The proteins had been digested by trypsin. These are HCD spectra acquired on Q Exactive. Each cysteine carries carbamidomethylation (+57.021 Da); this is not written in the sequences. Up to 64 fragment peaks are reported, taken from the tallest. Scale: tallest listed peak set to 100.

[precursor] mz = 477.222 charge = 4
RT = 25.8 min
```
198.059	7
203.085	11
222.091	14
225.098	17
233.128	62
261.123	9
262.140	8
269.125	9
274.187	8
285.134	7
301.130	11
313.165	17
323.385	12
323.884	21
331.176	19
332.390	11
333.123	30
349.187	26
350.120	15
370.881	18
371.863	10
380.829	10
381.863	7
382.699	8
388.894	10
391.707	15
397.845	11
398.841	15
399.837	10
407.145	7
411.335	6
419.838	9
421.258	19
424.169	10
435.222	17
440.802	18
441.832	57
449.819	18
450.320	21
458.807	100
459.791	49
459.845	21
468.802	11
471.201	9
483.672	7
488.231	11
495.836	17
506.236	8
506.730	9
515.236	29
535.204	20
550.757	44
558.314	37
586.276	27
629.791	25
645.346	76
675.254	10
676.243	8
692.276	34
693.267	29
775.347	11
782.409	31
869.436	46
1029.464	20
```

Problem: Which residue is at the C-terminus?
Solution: Residue: arginine (R).

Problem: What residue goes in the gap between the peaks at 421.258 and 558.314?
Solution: The distance between the peaks is 137.056, which fits the residue mass of histidine (H), 137.059.

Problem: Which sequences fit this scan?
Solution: AMM(+15.99)GQLSAACSHSHFVR
Est. probability: 0.95

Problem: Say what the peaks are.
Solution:
mz,ion
645.35,y5+
869.44,y7+
550.76,y9++
558.31,y4+
782.41,y6+
333.12,internal M(+15.99)GQ
515.24,y8++
586.28,y10++
629.79,y11++
1029.46,y8+
535.20,b5+
421.26,y3+
435.22,y7++
350.12,b3+
391.71,y6++
203.09,b2+
506.73,y8-NH3++
471.20,b5-CH4SO+
274.19,y2+
382.70,y6-H2O++
506.24,y8-H2O++
407.15,b4+

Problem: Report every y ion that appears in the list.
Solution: y2, y3, y4, y5, y6, y7, y8, y9, y10 and y11.

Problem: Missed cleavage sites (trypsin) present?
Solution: No, none.